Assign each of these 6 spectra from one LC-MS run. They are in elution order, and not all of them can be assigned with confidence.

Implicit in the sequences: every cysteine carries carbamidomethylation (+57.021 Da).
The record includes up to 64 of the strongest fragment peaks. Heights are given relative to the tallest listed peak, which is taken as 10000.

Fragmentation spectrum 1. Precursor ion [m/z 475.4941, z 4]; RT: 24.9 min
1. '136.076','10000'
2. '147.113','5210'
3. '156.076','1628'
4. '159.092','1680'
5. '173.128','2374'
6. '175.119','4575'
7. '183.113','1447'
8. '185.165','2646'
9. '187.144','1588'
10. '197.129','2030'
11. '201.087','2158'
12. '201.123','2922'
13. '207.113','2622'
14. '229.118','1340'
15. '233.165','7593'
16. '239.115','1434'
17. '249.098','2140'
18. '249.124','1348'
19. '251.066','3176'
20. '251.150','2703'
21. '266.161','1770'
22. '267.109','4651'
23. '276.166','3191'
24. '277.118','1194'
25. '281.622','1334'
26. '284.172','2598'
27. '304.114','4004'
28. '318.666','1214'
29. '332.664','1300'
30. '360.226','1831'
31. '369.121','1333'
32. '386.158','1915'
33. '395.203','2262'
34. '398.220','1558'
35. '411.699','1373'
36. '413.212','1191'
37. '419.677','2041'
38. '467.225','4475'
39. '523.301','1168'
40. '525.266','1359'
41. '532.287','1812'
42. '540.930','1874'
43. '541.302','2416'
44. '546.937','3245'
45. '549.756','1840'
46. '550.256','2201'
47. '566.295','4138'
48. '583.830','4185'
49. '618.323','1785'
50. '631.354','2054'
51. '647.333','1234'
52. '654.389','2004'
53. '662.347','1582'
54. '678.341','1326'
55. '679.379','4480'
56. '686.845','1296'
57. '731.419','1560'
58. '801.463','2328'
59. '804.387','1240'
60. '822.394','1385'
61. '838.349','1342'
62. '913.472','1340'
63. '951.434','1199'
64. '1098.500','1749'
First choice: FLHEHASFEFLKEHK (confidence 99%)
Molecular formula: C90H127N23O23
Precursor neutral mass: 1897.947 Da
Annotation: y1 (147.113), y3^2 (207.113), a2 (233.165), y2-18 (266.161), y2 (284.172), b5^2 (332.664), y3-18 (395.203), b3 (398.220), b7^2 (411.699), y3 (413.212), y4-18 (523.301), y4 (541.302), y13^3 (546.937), b9^2 (549.756), b9^2 iso1 (550.256), y10^2 (618.323), y5 (654.389), y11-17^2 (678.341), y11^2 (686.845), y6 (801.463), b7-18 (804.387), b7 (822.394), y7-17 (913.472), b8-18 (951.434), b9 (1098.500)

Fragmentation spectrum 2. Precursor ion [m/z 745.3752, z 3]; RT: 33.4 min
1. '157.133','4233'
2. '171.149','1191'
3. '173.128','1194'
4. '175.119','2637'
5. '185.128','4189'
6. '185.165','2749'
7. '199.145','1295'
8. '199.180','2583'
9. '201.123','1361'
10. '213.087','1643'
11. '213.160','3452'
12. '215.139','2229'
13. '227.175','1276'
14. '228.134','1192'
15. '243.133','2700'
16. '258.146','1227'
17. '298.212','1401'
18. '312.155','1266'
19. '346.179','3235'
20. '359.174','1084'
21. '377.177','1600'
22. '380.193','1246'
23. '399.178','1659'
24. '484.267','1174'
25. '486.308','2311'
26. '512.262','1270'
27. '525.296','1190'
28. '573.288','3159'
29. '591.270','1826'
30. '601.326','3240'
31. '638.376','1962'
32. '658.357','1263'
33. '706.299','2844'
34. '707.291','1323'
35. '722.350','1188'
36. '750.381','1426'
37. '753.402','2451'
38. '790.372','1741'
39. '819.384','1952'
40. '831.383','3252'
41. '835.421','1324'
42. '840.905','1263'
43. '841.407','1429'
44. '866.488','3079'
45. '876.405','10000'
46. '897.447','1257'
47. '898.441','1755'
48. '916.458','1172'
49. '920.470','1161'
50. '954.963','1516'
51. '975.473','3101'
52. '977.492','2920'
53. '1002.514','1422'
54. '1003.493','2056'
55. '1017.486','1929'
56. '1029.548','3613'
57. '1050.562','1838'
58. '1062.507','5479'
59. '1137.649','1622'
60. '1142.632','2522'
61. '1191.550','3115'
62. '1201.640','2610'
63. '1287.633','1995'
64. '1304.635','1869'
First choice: ISGDAVFEKPEAANFGDPLTR (confidence 90%)
Molecular formula: C99H152N26O33
Precursor neutral mass: 2233.104 Da
Annotation: a2 (173.128), y1 (175.119), b2 (201.123), b3 (258.146), y4 (486.308), y5 (601.326), y6 (658.357), b8 (819.384), y19^2 (1017.486), y12 (1287.633)

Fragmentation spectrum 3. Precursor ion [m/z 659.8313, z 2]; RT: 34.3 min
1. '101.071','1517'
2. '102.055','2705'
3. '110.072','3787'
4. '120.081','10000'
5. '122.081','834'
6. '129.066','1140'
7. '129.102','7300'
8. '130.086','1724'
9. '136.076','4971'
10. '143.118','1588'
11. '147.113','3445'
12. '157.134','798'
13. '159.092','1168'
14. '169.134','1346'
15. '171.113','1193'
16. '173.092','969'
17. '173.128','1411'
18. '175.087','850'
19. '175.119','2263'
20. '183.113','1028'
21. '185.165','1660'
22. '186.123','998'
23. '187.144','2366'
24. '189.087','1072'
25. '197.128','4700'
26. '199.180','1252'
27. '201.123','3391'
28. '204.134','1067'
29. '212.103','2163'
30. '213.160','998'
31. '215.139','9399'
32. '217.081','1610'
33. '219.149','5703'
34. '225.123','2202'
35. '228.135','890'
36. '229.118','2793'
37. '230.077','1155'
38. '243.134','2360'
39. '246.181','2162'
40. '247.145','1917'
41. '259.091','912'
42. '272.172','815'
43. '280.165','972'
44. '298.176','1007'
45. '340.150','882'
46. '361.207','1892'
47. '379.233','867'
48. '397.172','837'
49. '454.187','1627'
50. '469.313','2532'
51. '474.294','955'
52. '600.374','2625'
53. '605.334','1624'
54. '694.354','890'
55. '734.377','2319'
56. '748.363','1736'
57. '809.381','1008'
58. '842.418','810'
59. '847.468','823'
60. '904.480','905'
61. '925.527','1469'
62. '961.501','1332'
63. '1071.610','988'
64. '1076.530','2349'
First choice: EIDGGLEMIDVK (confidence 99%)
Molecular formula: C56H95N13O21S
Precursor neutral mass: 1317.648 Da
Annotation: a1 (102.055), y1-18 (129.102), y1-17 (130.086), y1 (147.113), a2 (215.139), b2-18 (225.123), internal-GGL (228.135), internal-DGG (230.077), b2 (243.134), y2 (246.181), b3-18 (340.150), y3 (361.207), b4-18 (397.172), y4 (474.294), y5 (605.334), y6 (734.377), y7 (847.468), y8 (904.480), y9 (961.501), y10 (1076.530)

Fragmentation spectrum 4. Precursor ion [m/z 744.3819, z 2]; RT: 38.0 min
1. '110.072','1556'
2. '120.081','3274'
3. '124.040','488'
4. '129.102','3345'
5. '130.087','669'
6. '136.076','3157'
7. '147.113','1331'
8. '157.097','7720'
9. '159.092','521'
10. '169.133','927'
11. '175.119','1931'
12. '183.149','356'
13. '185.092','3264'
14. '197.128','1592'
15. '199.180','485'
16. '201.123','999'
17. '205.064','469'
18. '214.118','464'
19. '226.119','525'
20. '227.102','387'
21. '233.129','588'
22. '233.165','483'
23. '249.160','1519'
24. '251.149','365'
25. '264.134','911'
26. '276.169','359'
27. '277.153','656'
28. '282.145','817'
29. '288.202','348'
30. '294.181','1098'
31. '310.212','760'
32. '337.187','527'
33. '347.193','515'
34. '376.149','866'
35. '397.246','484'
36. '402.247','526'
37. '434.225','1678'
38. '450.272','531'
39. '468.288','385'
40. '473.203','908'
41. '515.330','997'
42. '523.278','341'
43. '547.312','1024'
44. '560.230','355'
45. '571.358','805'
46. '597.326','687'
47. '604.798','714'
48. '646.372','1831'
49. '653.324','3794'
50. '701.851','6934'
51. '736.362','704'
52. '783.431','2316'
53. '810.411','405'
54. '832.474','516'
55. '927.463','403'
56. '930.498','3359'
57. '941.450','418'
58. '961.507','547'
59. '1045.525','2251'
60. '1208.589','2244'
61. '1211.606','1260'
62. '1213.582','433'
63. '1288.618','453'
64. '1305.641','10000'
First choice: KDSNFNVFLEFK (confidence 60%); else something unlisted (confidence 40%)
Precursor neutral mass: 1486.749 Da
Annotation: Imm-F (120.081), y1-18 (129.102), y1-17 (130.087), y1 (147.113), b2-18 (226.119), b2-17 (227.102), y2-18 (276.169), y2-17 (277.153), y2 (294.181)

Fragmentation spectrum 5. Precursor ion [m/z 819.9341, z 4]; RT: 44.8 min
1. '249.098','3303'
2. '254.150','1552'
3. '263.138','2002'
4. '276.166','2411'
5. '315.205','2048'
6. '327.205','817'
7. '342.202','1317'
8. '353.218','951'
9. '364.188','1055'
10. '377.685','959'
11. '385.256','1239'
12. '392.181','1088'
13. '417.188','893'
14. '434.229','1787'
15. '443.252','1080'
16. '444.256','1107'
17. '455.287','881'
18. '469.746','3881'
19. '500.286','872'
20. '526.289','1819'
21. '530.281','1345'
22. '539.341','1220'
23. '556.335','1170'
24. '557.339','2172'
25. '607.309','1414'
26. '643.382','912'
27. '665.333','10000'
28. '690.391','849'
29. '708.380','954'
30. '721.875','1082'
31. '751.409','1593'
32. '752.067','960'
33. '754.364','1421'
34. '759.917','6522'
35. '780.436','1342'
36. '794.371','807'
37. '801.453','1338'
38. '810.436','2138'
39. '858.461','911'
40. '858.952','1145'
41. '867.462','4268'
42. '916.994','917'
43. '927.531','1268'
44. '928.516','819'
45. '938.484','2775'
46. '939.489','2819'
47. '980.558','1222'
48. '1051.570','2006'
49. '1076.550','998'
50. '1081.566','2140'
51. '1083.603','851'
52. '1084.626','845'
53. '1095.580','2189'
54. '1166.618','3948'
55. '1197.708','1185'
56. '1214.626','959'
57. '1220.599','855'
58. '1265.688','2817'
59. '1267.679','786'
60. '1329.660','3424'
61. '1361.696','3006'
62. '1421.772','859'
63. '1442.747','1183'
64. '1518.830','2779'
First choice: GVVGQADLMKCLATKHQSSLTIATVYDLTR (confidence 60%); else something unlisted (confidence 40%)
Precursor neutral mass: 3275.707 Da
Annotation: y2 (276.166), internal-YDL (392.181), y7^2 (434.229), y8^2 (469.746), y9^2 (526.289), y7 (867.462), y16^2 (916.994), y8 (938.484), y8 iso1 (939.489), y9 (1051.570), y11 (1265.688), y13-18 (1421.772)

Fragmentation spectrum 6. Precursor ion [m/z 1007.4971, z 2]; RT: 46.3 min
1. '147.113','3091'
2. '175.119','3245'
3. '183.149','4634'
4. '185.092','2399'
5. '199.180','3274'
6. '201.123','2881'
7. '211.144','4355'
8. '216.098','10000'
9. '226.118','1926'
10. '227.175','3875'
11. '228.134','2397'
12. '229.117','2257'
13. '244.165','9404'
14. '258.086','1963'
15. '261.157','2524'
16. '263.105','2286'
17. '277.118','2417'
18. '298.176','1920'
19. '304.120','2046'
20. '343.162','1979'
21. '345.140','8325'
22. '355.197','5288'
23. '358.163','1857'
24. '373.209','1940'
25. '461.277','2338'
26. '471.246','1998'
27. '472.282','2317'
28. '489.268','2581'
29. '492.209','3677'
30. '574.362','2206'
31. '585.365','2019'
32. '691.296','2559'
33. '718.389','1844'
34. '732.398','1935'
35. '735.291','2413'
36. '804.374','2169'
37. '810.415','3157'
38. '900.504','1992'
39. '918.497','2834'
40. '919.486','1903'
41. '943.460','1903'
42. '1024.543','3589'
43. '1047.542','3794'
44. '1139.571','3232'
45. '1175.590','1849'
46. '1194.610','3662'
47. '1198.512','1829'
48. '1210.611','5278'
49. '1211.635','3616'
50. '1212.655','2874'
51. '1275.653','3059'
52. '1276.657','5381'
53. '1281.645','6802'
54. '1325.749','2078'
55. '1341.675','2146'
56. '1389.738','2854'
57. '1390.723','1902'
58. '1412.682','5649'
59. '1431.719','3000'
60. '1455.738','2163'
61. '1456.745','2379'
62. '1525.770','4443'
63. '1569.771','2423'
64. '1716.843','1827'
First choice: SPIFNNFFESINGASTIR (confidence 90%)
Molecular formula: C91H136N24O28
Precursor neutral mass: 2012.980 Da
Annotation: y1 (175.119), b2 (185.092), b3 (298.176), y7 (718.389), y9-18 (900.504), y9 (918.497), y10 (1047.542), y11 (1194.610), y12 (1341.675), y13 (1455.738), y13 iso1 (1456.745), y14 (1569.771), y15 (1716.843)
Probable second peptide in the scan: FDGGILMAADTLGSYGSLAR (2+), giving b2 (263.105), y8 (810.415), y10 (1024.543), y11 (1139.571), y12 (1210.611), y13 (1281.645), y14 (1412.682), y15 (1525.770)

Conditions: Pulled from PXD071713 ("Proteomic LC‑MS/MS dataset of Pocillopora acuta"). The analysed material came from Pocillopora acuta. Pools of 10 larvae extracted with TFA and neutralised with Tris, reduced (TCEP), alkylated (chloroacetamide), trypsin-digested and C18-desalted. NanoLC on CSH C18 with a 45 min gradient, Q Exactive HF, positive ESI, Top20 DDA. The peptides come from proteins digested with trypsin. The measurements used Q Exactive HF as the mass spectrometer and HCD for fragmentation.